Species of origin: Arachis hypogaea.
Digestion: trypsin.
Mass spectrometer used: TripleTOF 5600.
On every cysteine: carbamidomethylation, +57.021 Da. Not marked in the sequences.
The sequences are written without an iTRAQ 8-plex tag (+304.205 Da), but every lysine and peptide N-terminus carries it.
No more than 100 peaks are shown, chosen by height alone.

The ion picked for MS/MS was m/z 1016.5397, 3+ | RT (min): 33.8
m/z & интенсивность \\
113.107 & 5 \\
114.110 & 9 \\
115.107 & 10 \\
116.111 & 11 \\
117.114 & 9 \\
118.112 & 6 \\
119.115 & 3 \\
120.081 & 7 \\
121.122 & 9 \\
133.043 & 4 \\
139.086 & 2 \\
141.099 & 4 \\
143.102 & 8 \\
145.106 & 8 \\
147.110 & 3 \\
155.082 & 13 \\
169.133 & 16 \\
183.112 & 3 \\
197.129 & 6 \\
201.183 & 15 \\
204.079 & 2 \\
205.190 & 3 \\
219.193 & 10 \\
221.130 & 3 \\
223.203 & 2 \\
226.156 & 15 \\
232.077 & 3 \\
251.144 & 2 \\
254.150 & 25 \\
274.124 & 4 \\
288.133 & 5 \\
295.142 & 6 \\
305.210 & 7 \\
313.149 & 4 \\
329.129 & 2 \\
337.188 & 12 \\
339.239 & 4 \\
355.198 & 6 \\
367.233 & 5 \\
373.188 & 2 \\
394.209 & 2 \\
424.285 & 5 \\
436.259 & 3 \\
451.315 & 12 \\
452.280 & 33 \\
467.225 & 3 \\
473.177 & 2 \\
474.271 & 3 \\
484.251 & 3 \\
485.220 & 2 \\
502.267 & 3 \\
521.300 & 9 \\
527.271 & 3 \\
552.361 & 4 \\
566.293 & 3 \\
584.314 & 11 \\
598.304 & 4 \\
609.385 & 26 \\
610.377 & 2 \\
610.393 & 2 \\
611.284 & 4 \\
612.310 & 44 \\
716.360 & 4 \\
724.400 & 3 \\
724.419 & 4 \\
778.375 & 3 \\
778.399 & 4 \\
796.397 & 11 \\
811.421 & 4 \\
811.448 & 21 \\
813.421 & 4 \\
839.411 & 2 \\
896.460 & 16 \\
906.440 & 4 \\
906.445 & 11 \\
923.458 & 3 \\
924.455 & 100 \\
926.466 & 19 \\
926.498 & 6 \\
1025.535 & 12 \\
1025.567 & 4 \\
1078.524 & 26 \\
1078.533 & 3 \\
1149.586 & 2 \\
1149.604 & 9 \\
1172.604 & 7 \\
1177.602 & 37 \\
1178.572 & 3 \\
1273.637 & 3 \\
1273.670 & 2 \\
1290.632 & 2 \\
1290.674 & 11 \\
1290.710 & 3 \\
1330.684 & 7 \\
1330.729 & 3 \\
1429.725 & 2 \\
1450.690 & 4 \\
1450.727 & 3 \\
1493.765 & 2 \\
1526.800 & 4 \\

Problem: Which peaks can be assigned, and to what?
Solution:
451.315 y1 +K
552.361 y2 +T
609.385 y3 +G
724.419 y4 +D
811.448 y5 +S
926.466 y6 +D
1025.535 y7 +V
1172.604 y8 +F
1273.670 y9 +T
1330.684 y10 +G
1429.725 y11 +V
1526.800 y12 +P
452.280 b1 +F
612.310 b2 +C
796.397 b4 +PS
924.455 b5 +Q
1078.533 b7 +PG
1177.602 b8 +V
1290.674 b9 +I
1450.727 b10 +C
778.375 b4-H2O
906.445 b5-H2O
424.285 a1
584.314 a2
896.460 a5
1149.604 a8
155.082 PG internal
169.133 PV-CO internal
197.129 PV internal
204.079 CA-CO internal
232.077 CA internal
254.150 PGV internal
274.124 IC internal
295.142 PSQ-H2O internal
313.149 PSQ internal
329.129 CAP internal
355.198 PVGT internal
367.233 PGVI internal
373.188 VIC internal
467.225 PSQPG internal
473.177 CPSQ internal
502.267 PVGTF internal
566.293 PSQPGV internal
598.304 PGVICA internal
133.043 imm. C(cam)
305.210 intact tag
113.107 reporter ion
114.110 reporter ion
115.107 reporter ion
116.111 reporter ion
117.114 reporter ion
118.112 reporter ion
119.115 reporter ion
121.122 reporter ion
610.393 y3 13C

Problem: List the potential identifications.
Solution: FCPSQPGVICAPVGTFVDSDGTK, 0.99

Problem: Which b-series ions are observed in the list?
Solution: b1, b2, b4, b5, b7, b8, b9 and b10.